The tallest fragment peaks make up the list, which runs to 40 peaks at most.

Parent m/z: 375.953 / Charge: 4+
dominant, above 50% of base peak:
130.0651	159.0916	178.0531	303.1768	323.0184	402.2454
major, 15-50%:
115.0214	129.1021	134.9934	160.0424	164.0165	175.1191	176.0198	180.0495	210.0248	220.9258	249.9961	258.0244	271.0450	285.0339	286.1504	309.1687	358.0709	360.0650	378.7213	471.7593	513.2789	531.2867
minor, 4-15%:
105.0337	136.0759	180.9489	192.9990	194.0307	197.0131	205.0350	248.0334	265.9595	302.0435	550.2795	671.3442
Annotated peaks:
175.12,y1
303.18,y2
402.25,y3
531.29,y4
671.34,b5
550.28,b8++
286.15,y2-NH3
513.28,y4-H2O
159.09,imm(W)
Candidates, best first:
1. KREEQLWEVQR, firm
Modifications: none | Theoretical neutral mass: 1499.7845 Da | Share of listed intensity explained: 30% | Cleavages seen: 5 of 10 | Source protein: RalA-binding protein 1 (Rlip, Q9VDG2) | Organism: Drosophila melanogaster | Measured neutral mass: 1499.783 Da

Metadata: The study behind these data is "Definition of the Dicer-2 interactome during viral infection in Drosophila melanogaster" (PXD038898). Source organism: Drosophila melanogaster. Recorded for this sample: material: whole adult flies; extract: anti-GFP immunoprecipitate. Digestion of the proteins employed trypsin. Acquisition was done on Q Exactive.